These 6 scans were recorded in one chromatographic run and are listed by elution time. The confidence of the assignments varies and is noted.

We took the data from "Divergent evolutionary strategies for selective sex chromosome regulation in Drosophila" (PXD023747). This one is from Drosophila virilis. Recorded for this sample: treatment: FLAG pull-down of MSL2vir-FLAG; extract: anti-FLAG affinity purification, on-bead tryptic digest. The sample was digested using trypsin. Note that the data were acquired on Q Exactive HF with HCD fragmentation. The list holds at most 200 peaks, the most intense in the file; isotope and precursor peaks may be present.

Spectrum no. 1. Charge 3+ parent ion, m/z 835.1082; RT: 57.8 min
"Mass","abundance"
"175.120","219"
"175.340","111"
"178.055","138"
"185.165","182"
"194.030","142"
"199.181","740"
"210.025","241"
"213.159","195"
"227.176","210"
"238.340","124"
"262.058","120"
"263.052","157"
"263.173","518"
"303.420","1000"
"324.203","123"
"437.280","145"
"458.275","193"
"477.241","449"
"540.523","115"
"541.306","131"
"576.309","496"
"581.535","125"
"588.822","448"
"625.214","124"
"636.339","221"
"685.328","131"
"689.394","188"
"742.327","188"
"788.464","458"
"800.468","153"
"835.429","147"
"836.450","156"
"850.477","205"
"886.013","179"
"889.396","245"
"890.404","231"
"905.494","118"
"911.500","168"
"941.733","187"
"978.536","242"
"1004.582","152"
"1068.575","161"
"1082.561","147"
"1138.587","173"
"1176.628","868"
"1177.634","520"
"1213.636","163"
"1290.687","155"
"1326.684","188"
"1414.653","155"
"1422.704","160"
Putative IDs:
1. LIGDAAKNQVAMNPTQTIFDAKR via the M+1 peak 90%
Calculated mass: 2501.3060 Da
Intensity explained: 36%
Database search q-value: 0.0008
Residues whose order the peaks leave open: G3-A6, K7-Q9, V10-M12, P14-T15, T17-I18, F19-K22
Annotation: 175.120 = y1; 199.181 = a2; 227.176 = b2; 541.306 = b6; 588.822 = y10²⁺; 636.339 = y5; 850.477 = y7; 911.500 = b9; 978.536 = y8; 1138.587 = y21²⁺; 1176.628 = y10; 1177.634 = y10 M+1; 1290.687 = y11; 1326.684 = b13

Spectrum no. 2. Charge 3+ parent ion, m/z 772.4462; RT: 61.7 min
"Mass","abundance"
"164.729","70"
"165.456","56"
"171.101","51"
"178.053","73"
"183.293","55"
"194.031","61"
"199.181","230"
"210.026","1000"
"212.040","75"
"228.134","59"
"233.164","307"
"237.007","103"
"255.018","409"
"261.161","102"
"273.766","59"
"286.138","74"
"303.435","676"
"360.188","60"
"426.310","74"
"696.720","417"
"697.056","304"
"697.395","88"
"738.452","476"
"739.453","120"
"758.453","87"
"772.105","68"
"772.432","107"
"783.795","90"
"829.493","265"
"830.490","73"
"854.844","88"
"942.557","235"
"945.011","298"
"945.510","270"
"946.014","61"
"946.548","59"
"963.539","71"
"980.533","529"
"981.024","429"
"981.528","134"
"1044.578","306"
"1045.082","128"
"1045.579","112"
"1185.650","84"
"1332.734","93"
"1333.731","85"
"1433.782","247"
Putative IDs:
1. ILKAGGEVLTFDQLALRSPTGK via the M+1 peak 90%
Calculated mass: 2313.3056 Da
Intensity explained: 46%
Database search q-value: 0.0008
Residues whose order the peaks leave open: G5-L9, D12-L14, L16-K22
Annotation: 199.181 = a2; 233.164 = b5-H2O²⁺; 286.138 = GEV internal; 426.310 = b4; 696.720 = y20³⁺; 697.056 = y20³⁺ M+1; 697.395 = y20³⁺ M+2; 758.453 = y7; 829.493 = y8; 830.490 = y8 M+1; 945.011 = y18²⁺; 945.510 = y18²⁺ M+1; 946.014 = y18²⁺ M+2; 980.533 = y19²⁺; 1044.578 = y20²⁺; 1045.082 = y20²⁺ M+1; 1045.579 = y20²⁺ M+2; 1185.650 = y11; 1332.734 = y12; 1333.731 = y12 M+1; 1433.782 = y13

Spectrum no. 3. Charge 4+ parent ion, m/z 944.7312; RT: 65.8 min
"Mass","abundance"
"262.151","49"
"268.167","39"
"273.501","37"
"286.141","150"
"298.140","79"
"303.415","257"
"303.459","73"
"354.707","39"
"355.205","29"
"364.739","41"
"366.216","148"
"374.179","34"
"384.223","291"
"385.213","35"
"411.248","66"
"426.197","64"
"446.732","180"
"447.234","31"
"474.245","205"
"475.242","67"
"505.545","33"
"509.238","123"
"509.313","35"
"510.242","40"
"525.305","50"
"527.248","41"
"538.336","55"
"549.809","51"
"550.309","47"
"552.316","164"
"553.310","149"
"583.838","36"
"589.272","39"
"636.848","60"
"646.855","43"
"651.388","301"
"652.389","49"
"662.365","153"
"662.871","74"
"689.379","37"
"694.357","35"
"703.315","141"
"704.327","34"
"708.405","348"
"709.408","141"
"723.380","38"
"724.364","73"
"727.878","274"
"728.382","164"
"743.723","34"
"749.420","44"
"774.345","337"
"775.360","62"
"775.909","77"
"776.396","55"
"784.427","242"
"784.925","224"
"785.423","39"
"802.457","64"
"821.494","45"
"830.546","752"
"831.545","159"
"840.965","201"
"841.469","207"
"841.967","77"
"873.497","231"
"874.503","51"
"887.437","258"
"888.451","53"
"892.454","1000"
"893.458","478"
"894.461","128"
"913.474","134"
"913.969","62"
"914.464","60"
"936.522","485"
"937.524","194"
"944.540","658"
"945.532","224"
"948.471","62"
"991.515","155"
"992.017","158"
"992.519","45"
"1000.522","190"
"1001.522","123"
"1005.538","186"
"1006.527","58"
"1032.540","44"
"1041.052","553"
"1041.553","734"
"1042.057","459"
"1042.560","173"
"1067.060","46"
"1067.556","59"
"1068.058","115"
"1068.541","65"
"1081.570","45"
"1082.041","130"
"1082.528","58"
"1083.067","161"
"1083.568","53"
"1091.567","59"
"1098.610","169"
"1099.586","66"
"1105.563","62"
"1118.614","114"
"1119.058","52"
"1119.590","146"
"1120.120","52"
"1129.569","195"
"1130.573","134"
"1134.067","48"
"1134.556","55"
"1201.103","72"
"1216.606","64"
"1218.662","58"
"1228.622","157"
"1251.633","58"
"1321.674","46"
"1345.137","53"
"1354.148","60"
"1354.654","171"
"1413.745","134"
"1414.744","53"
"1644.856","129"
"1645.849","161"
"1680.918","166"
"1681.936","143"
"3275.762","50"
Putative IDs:
1. AKAPAIGIDLGTTYSC[Carbamidomethyl]VGVWQNNKVEIIANDQGNR via the M+3 peak 45%
2. AKAPAIGIDLGTTYSC[Carbamidomethyl]VGVWQN[Deamidated]NKVEIIANDQGNR via the M+2 peak 20%
3. AKAPAIGIDLGTTYSC[Carbamidomethyl]VGVWQNN[Deamidated]KVEIIANDQGNR via the M+2 peak 20%
4. AKAPAIGIDLGTTYSC[Carbamidomethyl]VGVWQ[Deamidated]NNKVEIIANDQGNR via the M+2 peak 5%
Annotation for the leading candidate: 268.167 = b6-NH3²⁺; 474.245 = y4; 589.272 = y5; 703.315 = y6; 887.437 = y8; 1000.522 = y9; 1001.522 = y9 M+1; 1129.569 = y10; 1130.573 = y10 M+1; 1201.103 = y21²⁺

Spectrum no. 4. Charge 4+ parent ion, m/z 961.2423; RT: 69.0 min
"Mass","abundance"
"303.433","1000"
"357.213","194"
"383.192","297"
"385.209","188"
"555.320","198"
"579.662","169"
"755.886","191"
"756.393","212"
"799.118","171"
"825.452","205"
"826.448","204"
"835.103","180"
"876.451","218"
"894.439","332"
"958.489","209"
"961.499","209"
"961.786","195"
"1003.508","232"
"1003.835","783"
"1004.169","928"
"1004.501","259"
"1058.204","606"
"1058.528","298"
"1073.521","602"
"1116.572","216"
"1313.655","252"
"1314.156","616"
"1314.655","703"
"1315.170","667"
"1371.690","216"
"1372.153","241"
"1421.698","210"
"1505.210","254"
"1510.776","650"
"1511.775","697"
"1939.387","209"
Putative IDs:
1. AIAELGIYPAVDPLDSTSRIMDPN[Deamidated]IIGQEHYNVAR via the M+2 peak 30%
2. AIAELGIYPAVDPLDSTSRIMDPNIIGQEHYNVAR via the M+3 peak 25%
Annotation for the leading candidate: 385.209 = b4; 555.320 = b6; 756.393 = y13²⁺; 876.451 = y23³⁺; 1003.835 = y27³⁺; 1004.169 = y27³⁺ M+1; 1004.501 = y27³⁺ M+2; 1058.204 = y28³⁺; 1073.521 = y9; 1314.156 = y23²⁺; 1314.655 = y23²⁺ M+1; 1371.690 = y24²⁺; 1511.775 = y13

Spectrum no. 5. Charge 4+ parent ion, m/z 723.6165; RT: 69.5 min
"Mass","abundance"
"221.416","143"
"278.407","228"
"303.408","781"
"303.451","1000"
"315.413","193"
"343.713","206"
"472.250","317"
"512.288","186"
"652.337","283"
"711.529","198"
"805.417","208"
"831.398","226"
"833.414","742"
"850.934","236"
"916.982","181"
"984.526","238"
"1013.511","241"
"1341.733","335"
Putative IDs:
1. VRTDPTYPAGFMDVITIEKTGEFFR via the M+1 peak 60%
Annotation: 472.250 = b4; 652.337 = b6-H2O; 805.417 = a7; 833.414 = b7; 916.982 = y15²⁺; 1013.511 = y8

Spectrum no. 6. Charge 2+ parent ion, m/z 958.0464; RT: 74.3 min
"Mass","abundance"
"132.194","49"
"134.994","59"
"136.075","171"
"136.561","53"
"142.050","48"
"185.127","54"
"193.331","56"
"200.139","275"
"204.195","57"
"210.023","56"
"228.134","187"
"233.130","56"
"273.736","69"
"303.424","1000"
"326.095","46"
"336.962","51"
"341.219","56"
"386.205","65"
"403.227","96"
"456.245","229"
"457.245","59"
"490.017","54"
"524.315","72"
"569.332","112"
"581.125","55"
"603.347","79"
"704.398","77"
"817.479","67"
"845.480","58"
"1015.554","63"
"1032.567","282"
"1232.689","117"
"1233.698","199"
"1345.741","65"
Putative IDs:
1. NLLDLLSISQLTTVQQK via the M+1 peak 99%
Calculated mass: 1913.0833 Da
Intensity explained: 48%
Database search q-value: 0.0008
Residues whose order the peaks leave open: N1-L2, S7-I8, S9-Q10, T13-V14, Q15-K17
Annotation: 200.139 = a2; 228.134 = b2; 341.219 = b3; 386.205 = y3-NH3; 403.227 = y3; 456.245 = b4; 457.245 = b4 M+1; 569.332 = b5; 603.347 = y5; 704.398 = y6; 817.479 = y7; 1015.554 = y9-NH3; 1032.567 = y9; 1232.689 = y11; 1233.698 = y11 M+1